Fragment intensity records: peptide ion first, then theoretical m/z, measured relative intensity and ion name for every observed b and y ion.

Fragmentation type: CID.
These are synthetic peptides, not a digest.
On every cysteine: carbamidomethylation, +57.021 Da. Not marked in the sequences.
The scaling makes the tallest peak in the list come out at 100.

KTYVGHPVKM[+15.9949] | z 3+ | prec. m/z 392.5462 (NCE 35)
147.578(1) (y2^2), 166.053(4) (y1),
197.110(1) (b3^2), 197.112(1) (y3^2),
230.150(1) (b2), 245.638(37) (y4^2),
275.155(1) (b5^2), 294.148(5) (y2),
314.168(2) (y5^2), 342.679(2) (y6^2),
343.685(20) (b6^2), 393.213(1) (b3),
393.217(1) (y3), 441.745(2) (b8^2),
473.744(21) (y8^2), 490.269(38) (y4),
492.282(5) (b4), 505.793(4) (b9^2),
524.268(100) (y9^2), 549.303(4) (b5),
627.328(1) (y5), 684.350(4) (y6),
686.362(6) (b6), 783.415(3) (b7),
783.418(3) (y7), 882.483(2) (b8),
946.482(1) (y8)

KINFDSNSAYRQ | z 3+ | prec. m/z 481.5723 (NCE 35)
147.076(4) (y1), 233.624(5) (y3^2),
242.186(2) (b2), 252.152(1) (b4^2),
269.143(5) (y4^2), 303.178(14) (y2),
312.659(7) (y5^2), 353.182(3) (b6^2),
356.229(2) (b3), 369.680(3) (y6^2),
410.203(5) (b7^2), 413.196(2) (y7^2),
453.719(34) (b8^2), 466.241(100) (y3),
489.238(10) (b9^2), 503.298(6) (b4),
537.278(26) (y4), 544.244(1) (y9^2),
570.770(3) (b10^2), 601.265(1) (y10^2),
618.325(7) (b5), 624.310(10) (y5),
648.820(29) (b11^2), 657.807(5) (y11^2),
705.357(5) (b6), 738.353(1) (y6),
819.400(10) (b7), 825.385(1) (y7),
906.432(4) (b8), 940.412(1) (y8),
977.469(1) (b9), 1087.480(1) (y9)

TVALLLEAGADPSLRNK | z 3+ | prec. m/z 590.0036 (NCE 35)
201.123(4) (b2), 209.132(1) (y3^2),
261.156(1) (y2), 272.160(2) (b3),
309.190(1) (y5^2), 357.716(2) (y6^2),
385.245(1) (b4), 415.230(1) (y7^2),
417.257(1) (y3), 450.749(1) (y8^2),
479.259(2) (y9^2), 498.329(2) (b5),
514.778(2) (y10^2), 530.341(1) (y4),
579.299(4) (y11^2), 611.413(1) (b6),
617.373(1) (y5), 635.841(9) (y12^2),
692.383(10) (y13^2), 714.426(1) (y6),
740.455(1) (b7), 748.925(8) (y14^2),
754.428(1) (b15^2), 784.444(100) (y15^2),
811.449(1) (b16^2), 811.492(1) (b8),
829.453(1) (y7), 833.978(1) (y16^2),
868.514(1) (b9), 900.490(1) (y8),
939.551(1) (b10), 957.511(1) (y9),
1028.548(1) (y10), 1054.578(1) (b11),
1270.675(1) (y12)

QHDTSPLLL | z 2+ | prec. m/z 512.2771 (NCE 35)
245.186(6) (y2), 266.125(1) (b2),
333.646(1) (b6^2), 358.270(1) (y3),
381.152(1) (b3), 390.188(4) (b7^2),
446.730(100) (b8^2), 448.248(1) (y8^2),
455.323(6) (y4), 482.199(1) (b4),
542.355(1) (y5), 569.231(5) (b5),
643.403(1) (y6), 666.284(1) (b6),
758.429(1) (y7), 779.368(18) (b7),
892.452(6) (b8), 895.488(1) (y8)

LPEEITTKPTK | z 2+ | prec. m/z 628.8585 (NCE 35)
211.144(2) (b2), 248.160(1) (y2),
338.205(1) (y6^2), 340.187(3) (b3),
345.213(12) (y3), 394.747(1) (y7^2),
459.269(1) (y8^2), 469.229(10) (b4),
473.308(4) (y4), 523.790(11) (y9^2),
572.316(100) (y10^2), 574.356(6) (y5),
582.313(6) (b5), 675.404(21) (y6),
683.361(2) (b6), 784.409(2) (b7),
788.488(15) (y7), 912.504(9) (b8),
917.530(16) (y8), 1009.556(1) (b9),
1046.573(12) (y9), 1110.604(2) (b10),
1143.626(2) (y10)

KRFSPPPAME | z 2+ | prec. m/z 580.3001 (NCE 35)
279.101(11) (y2), 285.203(2) (b2),
308.682(1) (b5^2), 350.138(1) (y3),
357.208(4) (b6^2), 405.735(6) (b7^2),
432.272(9) (b3), 441.253(18) (b8^2),
447.191(8) (y4), 506.773(100) (b9^2),
516.253(3) (y9^2), 519.304(10) (b4),
544.244(12) (y5), 616.357(4) (b5),
641.296(21) (y6), 713.409(15) (b6),
728.328(2) (y7), 810.462(2) (b7),
875.397(1) (y8), 881.499(27) (b8),
1012.540(6) (b9), 1031.498(3) (y9)

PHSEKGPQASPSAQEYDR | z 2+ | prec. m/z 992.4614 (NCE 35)
322.151(1) (b3), 451.194(6) (b4),
453.209(2) (y3), 579.289(12) (b5),
582.252(4) (y4), 602.291(1) (b12^2),
626.284(1) (y11^2), 636.310(8) (b6),
674.810(1) (y12^2), 701.839(1) (b14^2),
703.321(2) (y13^2), 710.310(4) (y5),
733.363(2) (b7), 767.368(7) (y14^2),
781.348(5) (y6), 831.890(5) (y15^2),
861.421(13) (b8), 875.406(36) (y16^2),
905.406(9) (b17^2), 932.458(17) (b9),
965.432(38) (y8), 1019.490(16) (b10),
1052.464(29) (y9), 1116.543(1) (b11),
1123.501(14) (y10), 1203.575(3) (b12),
1251.560(1) (y11), 1274.612(2) (b13),
1348.613(48) (y12), 1402.671(5) (b14),
1405.634(100) (y13), 1531.714(7) (b15),
1533.729(14) (y14), 1662.772(5) (y15),
1749.804(25) (y16)

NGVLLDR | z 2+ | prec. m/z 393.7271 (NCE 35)
172.072(5) (b2), 175.119(1) (y1),
258.661(1) (y4^2), 271.140(59) (b3),
290.146(5) (y2), 308.195(1) (y5^2),
336.706(1) (y6^2), 384.224(33) (b4),
403.230(24) (y3), 497.308(2) (b5),
516.314(100) (y4), 612.335(1) (b6),
615.382(6) (y5), 672.404(2) (y6)

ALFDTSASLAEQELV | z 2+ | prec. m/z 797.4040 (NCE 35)
231.170(3) (y2), 332.197(6) (b3),
360.213(5) (y3), 447.224(12) (b4),
488.271(24) (y4), 548.271(28) (b5),
617.314(37) (y5), 635.304(20) (b6),
688.351(100) (y6), 706.341(44) (b7),
801.435(3) (y7), 888.467(94) (y8),
906.457(76) (b9), 959.504(35) (y9),
977.494(59) (b10), 1046.536(29) (y10),
1106.536(51) (b11), 1147.584(9) (y11),
1234.595(15) (b12), 1262.611(14) (y12),
1363.638(72) (b13), 1409.679(1) (y13),
1476.722(2) (b14)

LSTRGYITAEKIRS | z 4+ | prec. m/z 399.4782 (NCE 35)
188.121(1) (y3^2), 201.123(2) (b2),
211.462(1) (y5^3), 229.640(1) (b4^2),
235.141(1) (y6^3), 252.169(1) (y4^2),
258.150(1) (b5^2), 262.151(1) (y2),
302.171(1) (b3), 316.690(1) (y5^2),
339.682(1) (b6^2), 352.208(1) (y6^2),
360.873(1) (y9^3), 375.235(1) (y3),
402.732(1) (y7^2), 407.559(1) (b11^3),
431.914(1) (y11^3), 445.254(1) (b12^3),
446.748(1) (b8^2), 458.272(1) (b4),
459.274(2) (y8^2), 465.597(41) (y12^3),
494.607(100) (y13^3), 503.330(1) (y4),
540.806(1) (y9^2), 546.788(1) (b10^2),
569.317(1) (y10^2), 610.835(1) (b11^2),
632.373(1) (y5), 647.367(1) (y11^2),
678.357(1) (b6), 703.410(1) (y6),
741.407(1) (y13^2), 791.441(1) (b7),
804.457(1) (y7), 892.489(1) (b8),
963.526(1) (b9), 1092.568(1) (b10)

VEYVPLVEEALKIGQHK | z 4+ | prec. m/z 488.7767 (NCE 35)
138.082(1) (y3^3), 147.113(1) (y1),
157.089(1) (y4^3), 206.619(1) (y3^2),
229.118(28) (b2), 235.130(14) (y4^2),
237.482(1) (y6^3), 275.176(1) (y7^3),
284.172(1) (y2), 291.672(2) (y5^2),
298.855(1) (y8^3), 355.719(2) (y6^2),
384.884(6) (y10^3), 392.182(18) (b3),
412.230(13) (y3), 412.261(13) (y7^2),
417.907(42) (y11^3), 447.780(22) (y8^2),
455.601(1) (y12^3), 469.252(8) (y4),
491.250(1) (b4), 512.301(26) (y9^2),
520.975(9) (y14^3), 575.330(73) (y15^3),
576.822(100) (y10^2), 582.336(5) (y5),
588.303(33) (b5), 602.665(4) (b16^3),
618.344(7) (y16^3), 626.356(90) (y11^2),
682.898(25) (y12^2), 701.387(53) (b6),
710.431(1) (y6), 731.425(83) (y13^2),
742.424(1) (b13^2), 780.959(1) (y14^2),
800.455(7) (b7), 823.515(1) (y7),
834.964(1) (b15^2), 862.491(1) (y15^2),
894.552(1) (y8), 903.493(1) (b16^2),
929.498(1) (b8), 1023.595(1) (y9),
1058.540(1) (b9), 1129.578(1) (b10),
1152.637(1) (y10), 1242.662(1) (b11),
1370.757(1) (b12)

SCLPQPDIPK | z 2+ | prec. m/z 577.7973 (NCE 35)
244.166(15) (y2), 248.070(16) (b2),
285.168(1) (y5^2), 349.198(1) (y6^2),
357.250(5) (y3), 361.154(30) (b3),
397.724(3) (y7^2), 454.266(6) (y8^2),
458.207(1) (b4), 472.277(1) (y4),
534.281(1) (y9^2), 569.329(23) (y5),
586.265(3) (b5), 683.318(1) (b6),
697.388(3) (y6), 794.441(100) (y7),
798.345(7) (b7), 907.525(19) (y8),
911.429(33) (b8), 1008.482(1) (b9)